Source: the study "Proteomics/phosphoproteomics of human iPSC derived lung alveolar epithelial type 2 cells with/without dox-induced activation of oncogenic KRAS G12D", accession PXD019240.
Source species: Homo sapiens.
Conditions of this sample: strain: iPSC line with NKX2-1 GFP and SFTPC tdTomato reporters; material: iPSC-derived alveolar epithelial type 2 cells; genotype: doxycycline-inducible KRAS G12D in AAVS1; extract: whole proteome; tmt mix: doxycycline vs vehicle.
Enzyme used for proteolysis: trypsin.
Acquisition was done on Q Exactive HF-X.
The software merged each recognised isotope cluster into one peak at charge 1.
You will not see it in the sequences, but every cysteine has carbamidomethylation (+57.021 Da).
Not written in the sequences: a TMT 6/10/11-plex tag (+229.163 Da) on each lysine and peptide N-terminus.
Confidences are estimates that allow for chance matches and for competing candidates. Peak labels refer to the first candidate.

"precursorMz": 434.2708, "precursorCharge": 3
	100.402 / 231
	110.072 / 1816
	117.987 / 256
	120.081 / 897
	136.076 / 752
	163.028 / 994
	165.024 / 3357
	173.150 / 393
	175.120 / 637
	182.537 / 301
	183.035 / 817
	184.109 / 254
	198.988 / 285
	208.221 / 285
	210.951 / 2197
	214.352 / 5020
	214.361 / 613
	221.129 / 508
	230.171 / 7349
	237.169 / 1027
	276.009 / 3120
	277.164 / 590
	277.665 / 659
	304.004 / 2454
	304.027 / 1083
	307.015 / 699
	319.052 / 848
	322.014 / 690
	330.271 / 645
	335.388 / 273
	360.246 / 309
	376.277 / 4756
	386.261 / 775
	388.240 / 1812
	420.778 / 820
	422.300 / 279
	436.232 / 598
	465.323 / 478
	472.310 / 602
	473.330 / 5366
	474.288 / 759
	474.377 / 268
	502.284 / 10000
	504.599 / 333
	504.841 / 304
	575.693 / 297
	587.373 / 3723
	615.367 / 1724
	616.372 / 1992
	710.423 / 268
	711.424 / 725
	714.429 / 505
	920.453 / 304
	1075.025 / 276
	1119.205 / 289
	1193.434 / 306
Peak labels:
- b3, 502.28
- tag ion, 230.17
- y2, 473.33
- y1, 376.28
- y3, 587.37
- b2, 388.24
- b4, 615.37
- y2++, 237.17
- a3, 474.29
- a2, 360.25
Suggested sequence: SANLVNPK
Confidence: near certain, 99%
Modified residues: only the fixed ones; Elemental formula: C52[13C]8H103N13[15N]2O16; Calculated monoisotopic mass: 1299.7916 Da; Mass error: -0.8 ppm; Explained intensity: 48%; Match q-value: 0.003; Species: Homo sapiens; Order not shown by the fragments: S1-A2